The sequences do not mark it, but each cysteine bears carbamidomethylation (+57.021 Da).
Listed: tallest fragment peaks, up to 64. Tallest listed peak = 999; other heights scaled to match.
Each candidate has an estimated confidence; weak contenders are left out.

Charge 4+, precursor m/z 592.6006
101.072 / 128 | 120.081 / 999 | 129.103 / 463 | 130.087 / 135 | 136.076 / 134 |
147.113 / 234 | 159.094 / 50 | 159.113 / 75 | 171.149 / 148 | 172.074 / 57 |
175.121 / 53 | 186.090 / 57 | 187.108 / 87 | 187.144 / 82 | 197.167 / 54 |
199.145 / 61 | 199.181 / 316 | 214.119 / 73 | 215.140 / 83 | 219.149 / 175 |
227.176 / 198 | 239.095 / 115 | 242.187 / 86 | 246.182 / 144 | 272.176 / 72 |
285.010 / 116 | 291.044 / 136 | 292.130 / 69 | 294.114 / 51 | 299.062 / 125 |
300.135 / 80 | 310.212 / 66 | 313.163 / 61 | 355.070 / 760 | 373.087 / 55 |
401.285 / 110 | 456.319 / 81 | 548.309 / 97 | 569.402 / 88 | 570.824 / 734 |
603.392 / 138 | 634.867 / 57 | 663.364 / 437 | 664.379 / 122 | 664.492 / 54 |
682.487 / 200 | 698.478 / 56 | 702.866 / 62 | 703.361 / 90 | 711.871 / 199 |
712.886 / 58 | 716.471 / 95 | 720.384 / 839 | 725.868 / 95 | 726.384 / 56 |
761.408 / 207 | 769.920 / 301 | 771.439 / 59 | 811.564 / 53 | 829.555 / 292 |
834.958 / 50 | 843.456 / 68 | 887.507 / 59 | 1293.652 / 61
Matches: {"ILKLTLFVNGQPRPLESSQVK": "99%"}
Formula: C108H183N29O30 | Calculated mass: 2366.3686 Da | Precursor error: +2.0 ppm | Explained intensity: 63% | Bond coverage: 10 of 20 | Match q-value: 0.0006 | Source protein: TFG protein (Tfg, Q9Z1A1) | Protein positions: 83-103 | Taxon: Mus musculus
Peak labels: 101.072 [immonium Q]; 120.081 [immonium F]; 129.103 [y1-18]; 130.087 [y1-17]; 147.113 [y1]; 172.074 [NG internal]; 187.144 [LT-28 internal]; 199.181 [a2]; 214.119 [VN internal]; 215.140 [LT internal]; 227.176 [b2]; 242.187 [LK internal]; 246.182 [y2]; 456.319 [LKLT internal]; 548.309 [y5]; 569.402 [b5]; 570.824 [y10^2]; 663.364 [y12^2]; 682.487 [b6]; 711.871 [y13-17^2]; 720.384 [y13^2]; 761.408 [y14-17^2]; 769.920 [y14^2]; 829.555 [b7]; 843.456 [y15^2]

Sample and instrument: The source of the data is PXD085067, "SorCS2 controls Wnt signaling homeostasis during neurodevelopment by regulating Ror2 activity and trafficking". This one is from Mus musculus. Experimental condition: extract: Ror2 immunoprecipitation; treatment: vehicle; method: nanoLC-MS/MS, Q Exactive, data-dependent HCD. The digestion used trypsin.